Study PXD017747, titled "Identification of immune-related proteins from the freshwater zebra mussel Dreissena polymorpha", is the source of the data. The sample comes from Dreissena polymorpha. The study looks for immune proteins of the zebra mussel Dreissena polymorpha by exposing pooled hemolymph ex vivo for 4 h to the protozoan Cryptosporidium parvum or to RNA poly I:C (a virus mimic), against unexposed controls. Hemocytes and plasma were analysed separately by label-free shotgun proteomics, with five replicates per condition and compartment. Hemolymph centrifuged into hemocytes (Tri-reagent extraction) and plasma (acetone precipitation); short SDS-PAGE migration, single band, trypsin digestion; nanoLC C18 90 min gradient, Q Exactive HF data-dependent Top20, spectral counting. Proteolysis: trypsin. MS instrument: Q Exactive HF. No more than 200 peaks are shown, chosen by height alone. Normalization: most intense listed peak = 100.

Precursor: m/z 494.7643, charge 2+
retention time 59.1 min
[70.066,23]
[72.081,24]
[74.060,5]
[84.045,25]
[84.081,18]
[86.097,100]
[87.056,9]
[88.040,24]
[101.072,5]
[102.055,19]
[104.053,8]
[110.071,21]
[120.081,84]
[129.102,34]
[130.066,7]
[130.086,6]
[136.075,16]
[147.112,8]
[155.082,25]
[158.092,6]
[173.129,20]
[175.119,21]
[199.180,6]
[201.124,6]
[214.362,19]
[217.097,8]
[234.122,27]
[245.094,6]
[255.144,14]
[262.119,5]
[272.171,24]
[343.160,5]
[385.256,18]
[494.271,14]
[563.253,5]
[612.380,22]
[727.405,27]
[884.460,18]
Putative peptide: NFDNIIPR
Est. probability: 98%
Theoretical neutral mass: 987.5138 Da | Precursor error: +0.3 ppm | Share of listed intensity explained: 57% | Backbone bonds with an ion: 5 of 7 | Protein match: SMB domain-containing protein (DPMN_010738, A0A9D4S179) | Residues the ladder does not order: N1-F2, N4-I5
Annotated peaks: 175.119 (y1), 272.171 (y2), 385.256 (y3), 612.380 (y5), 727.405 (y6), 262.119 (b2), 158.092 (y1-NH3), 255.144 (y2-NH3), 245.094 (b2-NH3), 87.056 (a1), 234.122 (a2), 343.160 (int(DNI)), 70.066 (imm(P)), 86.097 (imm(L/I)), 88.040 (imm(D)), 120.081 (imm(F))